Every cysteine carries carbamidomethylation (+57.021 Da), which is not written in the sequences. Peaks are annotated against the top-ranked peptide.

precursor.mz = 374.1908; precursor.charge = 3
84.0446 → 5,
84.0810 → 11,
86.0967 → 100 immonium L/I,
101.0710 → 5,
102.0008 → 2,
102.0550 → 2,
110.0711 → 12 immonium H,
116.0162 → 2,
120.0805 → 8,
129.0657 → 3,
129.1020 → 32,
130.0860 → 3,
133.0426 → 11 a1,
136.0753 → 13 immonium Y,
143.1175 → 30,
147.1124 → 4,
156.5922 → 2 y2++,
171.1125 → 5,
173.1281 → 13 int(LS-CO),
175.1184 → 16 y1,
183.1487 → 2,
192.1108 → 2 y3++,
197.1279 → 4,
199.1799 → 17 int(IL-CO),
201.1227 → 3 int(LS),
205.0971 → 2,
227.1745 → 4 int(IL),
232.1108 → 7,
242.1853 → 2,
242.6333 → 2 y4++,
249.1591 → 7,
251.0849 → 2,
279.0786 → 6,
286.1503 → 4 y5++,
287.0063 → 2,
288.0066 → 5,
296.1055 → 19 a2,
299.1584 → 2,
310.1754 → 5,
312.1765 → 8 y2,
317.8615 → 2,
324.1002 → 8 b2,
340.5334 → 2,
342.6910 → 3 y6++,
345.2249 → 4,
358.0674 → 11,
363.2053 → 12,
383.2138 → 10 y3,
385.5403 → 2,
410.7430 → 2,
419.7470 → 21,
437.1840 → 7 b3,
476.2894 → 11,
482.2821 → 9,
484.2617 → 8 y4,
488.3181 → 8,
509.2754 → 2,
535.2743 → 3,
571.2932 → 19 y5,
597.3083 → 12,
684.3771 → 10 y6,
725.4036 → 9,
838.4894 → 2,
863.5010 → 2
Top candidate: CYILSTAHR
Confidence: very high, 99%
Modified residues: only the fixed ones | Molecular formula: C48H77N15O14S | Error: +0.9 ppm | Matched intensity: 52% | Backbone bonds with an ion: 7 of 8 | Source protein: Protein RRP5 homolog (Pdcd11, Q6NS46) | Protein's organism: Mus musculus | Measured neutral mass: 1119.551 Da

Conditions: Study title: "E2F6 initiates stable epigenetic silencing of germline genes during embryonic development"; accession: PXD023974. This sample is of Mus musculus origin. Conditions of this sample: strain: E14TG2a embryonic stem cells; material: nuclear extract; genotype: 3xHA-E2F6 expressing; treatment: anti-HA immunoprecipitation. Spectra were acquired on Q Exactive Plus.